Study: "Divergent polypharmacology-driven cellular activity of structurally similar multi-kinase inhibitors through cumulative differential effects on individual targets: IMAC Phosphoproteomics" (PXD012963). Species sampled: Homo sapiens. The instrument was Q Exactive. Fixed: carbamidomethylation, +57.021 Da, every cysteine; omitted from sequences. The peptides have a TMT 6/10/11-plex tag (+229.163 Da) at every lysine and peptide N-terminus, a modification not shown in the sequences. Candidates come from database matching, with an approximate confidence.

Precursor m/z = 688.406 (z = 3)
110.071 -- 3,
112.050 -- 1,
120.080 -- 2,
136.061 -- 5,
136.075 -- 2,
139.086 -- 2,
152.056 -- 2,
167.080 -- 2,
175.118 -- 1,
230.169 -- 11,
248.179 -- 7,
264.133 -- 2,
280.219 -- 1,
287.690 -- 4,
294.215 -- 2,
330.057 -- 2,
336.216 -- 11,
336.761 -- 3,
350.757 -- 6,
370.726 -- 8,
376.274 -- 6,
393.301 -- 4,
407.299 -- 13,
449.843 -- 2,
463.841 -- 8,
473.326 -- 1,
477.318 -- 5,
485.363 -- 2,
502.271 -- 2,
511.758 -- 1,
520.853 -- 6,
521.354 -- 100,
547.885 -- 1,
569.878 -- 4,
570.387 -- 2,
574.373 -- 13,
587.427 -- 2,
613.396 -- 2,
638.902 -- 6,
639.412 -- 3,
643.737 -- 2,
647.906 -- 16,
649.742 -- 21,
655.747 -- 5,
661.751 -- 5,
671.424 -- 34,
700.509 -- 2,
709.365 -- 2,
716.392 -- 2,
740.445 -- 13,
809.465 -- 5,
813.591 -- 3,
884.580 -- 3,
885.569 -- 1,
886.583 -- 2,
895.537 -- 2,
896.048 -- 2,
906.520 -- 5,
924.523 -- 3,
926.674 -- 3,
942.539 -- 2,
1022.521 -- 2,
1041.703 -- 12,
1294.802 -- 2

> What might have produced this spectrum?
{"KLLLDPSS[Phospho]PPTK": "secure, 99%"}

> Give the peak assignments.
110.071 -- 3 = unassigned,
112.050 -- 1 = unassigned,
120.080 -- 2 = unassigned,
136.061 -- 5 = unassigned,
136.075 -- 2 = unassigned,
139.086 -- 2 = unassigned,
152.056 -- 2 = unassigned,
167.080 -- 2 = unassigned,
175.118 -- 1 = unassigned,
230.169 -- 11 = cleaved tag,
248.179 -- 7 = unassigned,
264.133 -- 2 = unassigned,
280.219 -- 1 = unassigned,
287.690 -- 4 = y3++,
294.215 -- 2 = b1++,
330.057 -- 2 = unassigned,
336.216 -- 11 = y4++,
336.761 -- 3 = unassigned,
350.757 -- 6 = b2++,
370.726 -- 8 = y5-H3PO4++,
376.274 -- 6 = y1+,
393.301 -- 4 = unassigned,
407.299 -- 13 = b3++,
449.843 -- 2 = unassigned,
463.841 -- 8 = b4++,
473.326 -- 1 = unassigned,
477.318 -- 5 = y2+,
485.363 -- 2 = unassigned,
502.271 -- 2 = unassigned,
511.758 -- 1 = y7++,
520.853 -- 6 = unassigned,
521.354 -- 100 = b5++,
547.885 -- 1 = unassigned,
569.878 -- 4 = b6++,
570.387 -- 2 = b6++ M+1,
574.373 -- 13 = y3+,
587.427 -- 2 = b1+,
613.396 -- 2 = b7++,
638.902 -- 6 = unassigned,
639.412 -- 3 = unassigned,
643.737 -- 2 = unassigned,
647.906 -- 16 = b8-H3PO4++,
649.742 -- 21 = unassigned,
655.747 -- 5 = p-H3PO4+++,
661.751 -- 5 = unassigned,
671.424 -- 34 = y4+,
700.509 -- 2 = b2+,
709.365 -- 2 = unassigned,
716.392 -- 2 = unassigned,
740.445 -- 13 = y5-H3PO4+,
809.465 -- 5 = unassigned,
813.591 -- 3 = b3+,
884.580 -- 3 = unassigned,
885.569 -- 1 = unassigned,
886.583 -- 2 = unassigned,
895.537 -- 2 = unassigned,
896.048 -- 2 = unassigned,
906.520 -- 5 = unassigned,
924.523 -- 3 = y7-H3PO4+,
926.674 -- 3 = b4+,
942.539 -- 2 = unassigned,
1022.521 -- 2 = unassigned,
1041.703 -- 12 = b5+,
1294.802 -- 2 = b8-H3PO4+

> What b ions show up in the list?
b1, b2, b3, b4, b5, b6 and b7.

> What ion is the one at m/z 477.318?
That's y2+ at m/z 477.318, in other words the last 2 residues (TK), charge 1+.